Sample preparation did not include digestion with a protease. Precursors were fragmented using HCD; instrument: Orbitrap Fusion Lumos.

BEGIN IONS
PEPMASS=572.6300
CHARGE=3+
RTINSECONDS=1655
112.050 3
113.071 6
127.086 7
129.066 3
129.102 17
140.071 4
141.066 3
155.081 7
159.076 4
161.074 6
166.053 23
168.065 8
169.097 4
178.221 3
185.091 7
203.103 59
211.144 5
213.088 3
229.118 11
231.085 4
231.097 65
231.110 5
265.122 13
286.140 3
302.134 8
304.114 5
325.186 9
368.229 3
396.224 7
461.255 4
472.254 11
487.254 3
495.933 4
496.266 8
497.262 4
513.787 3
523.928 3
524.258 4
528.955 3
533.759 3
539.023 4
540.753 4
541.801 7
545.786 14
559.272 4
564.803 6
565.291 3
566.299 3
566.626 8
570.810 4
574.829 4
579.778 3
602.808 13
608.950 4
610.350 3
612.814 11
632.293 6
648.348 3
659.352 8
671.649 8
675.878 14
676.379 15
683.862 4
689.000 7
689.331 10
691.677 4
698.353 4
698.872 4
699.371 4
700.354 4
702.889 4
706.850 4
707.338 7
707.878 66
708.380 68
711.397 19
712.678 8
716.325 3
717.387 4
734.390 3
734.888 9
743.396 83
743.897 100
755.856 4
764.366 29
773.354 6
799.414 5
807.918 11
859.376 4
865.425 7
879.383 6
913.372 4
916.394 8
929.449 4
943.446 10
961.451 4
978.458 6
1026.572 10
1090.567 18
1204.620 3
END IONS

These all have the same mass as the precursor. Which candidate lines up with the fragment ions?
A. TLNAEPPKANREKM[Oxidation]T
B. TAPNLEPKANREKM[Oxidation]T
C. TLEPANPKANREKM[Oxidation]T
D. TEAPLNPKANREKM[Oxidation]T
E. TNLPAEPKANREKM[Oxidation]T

Answer D: TEAPLNPKANREKM[Oxidation]T. For the b and y ions, the match counts are 5 for A, 5 for B, 7 for C, 12 for D and 5 for E.

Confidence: near certain
Identified fragments:
865.425	y7
497.262	y8^2
1090.567	y9
545.786	y9^2
1204.620	y10
602.808	y10^2
659.352	y11^2
707.878	y12^2
472.254	y12^3
743.396	y13^2
495.933	y13^3
807.918	y14^2
231.097	b2
302.134	b3
1026.572	y9-64
513.787	y9-64^2
570.810	y10-64^2
675.878	y12-64^2
698.872	y12-18^2
699.371	y12-17^2
711.397	y13-64^2
734.390	y13-18^2
734.888	y13-17^2
213.088	b2-18
203.103	a2
566.626	precursor-18^3
325.186	internal-PLN
396.224	internal-APLN
676.379	y12-64^2+i
708.380	y12^2+i
743.897	y13^2+i